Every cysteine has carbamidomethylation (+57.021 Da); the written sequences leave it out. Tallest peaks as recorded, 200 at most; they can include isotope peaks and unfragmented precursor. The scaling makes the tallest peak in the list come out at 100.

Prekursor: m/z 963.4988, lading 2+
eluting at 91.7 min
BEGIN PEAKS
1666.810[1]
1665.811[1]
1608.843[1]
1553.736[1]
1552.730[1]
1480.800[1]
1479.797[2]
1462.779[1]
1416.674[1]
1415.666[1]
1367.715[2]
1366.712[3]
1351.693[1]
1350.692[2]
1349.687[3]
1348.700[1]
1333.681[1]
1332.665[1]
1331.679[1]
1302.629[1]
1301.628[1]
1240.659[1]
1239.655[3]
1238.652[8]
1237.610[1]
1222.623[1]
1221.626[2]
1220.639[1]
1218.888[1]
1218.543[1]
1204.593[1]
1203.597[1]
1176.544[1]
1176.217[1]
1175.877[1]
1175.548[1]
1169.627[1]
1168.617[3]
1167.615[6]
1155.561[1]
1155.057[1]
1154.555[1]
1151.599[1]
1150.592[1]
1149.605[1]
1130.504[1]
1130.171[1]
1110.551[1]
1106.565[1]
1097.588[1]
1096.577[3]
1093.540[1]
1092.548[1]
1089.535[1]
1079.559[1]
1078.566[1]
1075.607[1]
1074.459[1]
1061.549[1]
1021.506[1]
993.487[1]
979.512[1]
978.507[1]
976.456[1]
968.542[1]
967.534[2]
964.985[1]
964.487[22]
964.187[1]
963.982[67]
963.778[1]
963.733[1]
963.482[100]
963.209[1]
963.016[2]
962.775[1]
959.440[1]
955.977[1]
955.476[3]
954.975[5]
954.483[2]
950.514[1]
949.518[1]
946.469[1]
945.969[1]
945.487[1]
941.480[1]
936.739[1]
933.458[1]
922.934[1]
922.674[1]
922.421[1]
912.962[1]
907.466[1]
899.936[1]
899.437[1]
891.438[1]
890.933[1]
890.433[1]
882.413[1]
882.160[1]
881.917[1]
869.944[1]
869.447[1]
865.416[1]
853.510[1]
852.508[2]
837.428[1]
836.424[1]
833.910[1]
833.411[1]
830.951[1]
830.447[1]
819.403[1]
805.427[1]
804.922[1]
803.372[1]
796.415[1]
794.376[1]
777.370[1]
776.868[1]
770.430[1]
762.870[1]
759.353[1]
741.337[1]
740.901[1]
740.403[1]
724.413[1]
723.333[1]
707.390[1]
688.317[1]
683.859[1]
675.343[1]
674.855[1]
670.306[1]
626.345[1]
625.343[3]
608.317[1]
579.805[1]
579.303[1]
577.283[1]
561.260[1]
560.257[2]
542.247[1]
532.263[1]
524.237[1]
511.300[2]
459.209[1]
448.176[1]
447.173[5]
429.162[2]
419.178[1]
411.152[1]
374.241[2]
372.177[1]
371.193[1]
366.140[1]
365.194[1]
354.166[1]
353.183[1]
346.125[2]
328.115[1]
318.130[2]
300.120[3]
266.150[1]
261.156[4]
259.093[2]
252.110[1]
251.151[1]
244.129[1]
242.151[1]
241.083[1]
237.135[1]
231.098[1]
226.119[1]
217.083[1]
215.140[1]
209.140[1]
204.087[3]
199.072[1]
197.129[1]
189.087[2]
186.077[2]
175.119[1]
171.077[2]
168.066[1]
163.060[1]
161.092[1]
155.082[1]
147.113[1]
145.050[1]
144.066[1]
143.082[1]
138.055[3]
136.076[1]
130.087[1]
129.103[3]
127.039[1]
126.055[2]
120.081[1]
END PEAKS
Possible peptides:
1. TSEELQAAEDKVNHLNK 99%
PTMs: none
Calculated monoisotopic mass: 1924.9490 Da
Explained intensity: 85%
Bonds covered: 16 of 16
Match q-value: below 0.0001
Observed mass: 1924.983 Da
Residues whose order the peaks leave open: none
Peak labels:
- y1-H2O, 129.103
- y1-NH3, 130.087
- AA internal, 143.082
- y1, 147.113
- a2, 161.092
- b2-H2O, 171.077
- b2, 189.087
- SE-H2O internal, 199.072
- SE internal, 217.083
- EE-CO internal, 231.098
- EE-H2O internal, 241.083
- LQ internal, 242.151
- y2-NH3, 244.129
- HL internal, 251.151
- NH internal, 252.110
- EE internal, 259.093
- y2, 261.156
- b3-H2O, 300.120
- b3, 318.130
- SEE-H2O internal, 328.115
- SEE internal, 346.125
- ELQ-H2O internal, 353.183
- EEL-H2O internal, 354.166
- NHL internal, 365.194
- ELQ internal, 371.193
- EEL internal, 372.177
- y3, 374.241
- a4, 419.178
- b4-H2O, 429.162
- b4, 447.173
- b4 iso1, 448.176
- SEEL internal, 459.209
- y4, 511.300
- a5, 532.263
- b5-H2O, 542.247
- b5, 560.257
- b5 iso1, 561.260
- y5-NH3, 608.317
- y5, 625.343
- y5 iso1, 626.345
- b6-H2O, 670.306
- y12-H2O 2+, 674.855
- y12-NH3 2+, 675.343
- y12 2+, 683.859
- b6, 688.317
- y6-NH3, 707.390
- y6, 724.413
- y13 2+, 740.403
- y13 2+ iso1, 740.901
- b7-H2O, 741.337
- b7, 759.353
- b14 2+, 776.868
- b14 2+ iso1, 777.370
- y14-NH3 2+, 796.415
- y14 2+, 804.922
- y14 2+ iso1, 805.427
- b15 2+, 833.411
- b15 2+ iso1, 833.910
- y7, 852.508
- y7 iso1, 853.510
- y15 2+, 869.447
- y15 2+ iso1, 869.944
- b16-NH3 2+, 881.917
- b16-NH3 2+ iso1, 882.413
- b16 2+, 890.433
- b16 2+ iso1, 890.933
- b16 2+ iso2, 891.438
- y16 2+, 912.962
- y8-H2O, 949.518
- y8-NH3, 950.514
- prec-H2O 2+, 954.483
- prec-NH3 2+, 954.975
- prec-NH3 2+ iso1, 955.476
- prec-NH3 2+ iso2, 955.977
- b9, 959.440
- prec 2+, 963.482
- prec 2+ iso1, 963.982
- prec 2+ iso2, 964.487
- prec 2+ iso3, 964.985
- y8, 967.534
- y8 iso1, 968.542
- b10, 1074.459
- y9-H2O, 1078.566
- y9-NH3, 1079.559
- y9, 1096.577
- y9 iso1, 1097.588
- y10-H2O, 1149.605
- y10-NH3, 1150.592
- y10-NH3 iso1, 1151.599
- y10, 1167.615
- y10 iso1, 1168.617
- y10 iso2, 1169.627
- y11-H2O, 1220.639
- y11-NH3, 1221.626
- y11-NH3 iso1, 1222.623
- y11, 1238.652
- y11 iso1, 1239.655
- y11 iso2, 1240.659
- b12, 1301.628
- b12 iso1, 1302.629
- y12-H2O, 1348.700
- y12-NH3, 1349.687
- y12-NH3 iso1, 1350.692
- y12-NH3 iso2, 1351.693
- y12, 1366.712
- y12 iso1, 1367.715
- b13, 1415.666
- b13 iso1, 1416.674
- y13-NH3, 1462.779
- y13, 1479.797
- y13 iso1, 1480.800
- b14, 1552.730
- b14 iso1, 1553.736
- y14, 1608.843
- b15, 1665.811
- b15 iso1, 1666.810

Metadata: Origin (species): Bombyx mori. Sample details: extract: HILIC glycopeptide enrichment, trypsin in-solution digest. Cleaved with trypsin. These are HCD spectra acquired on Q Exactive HF.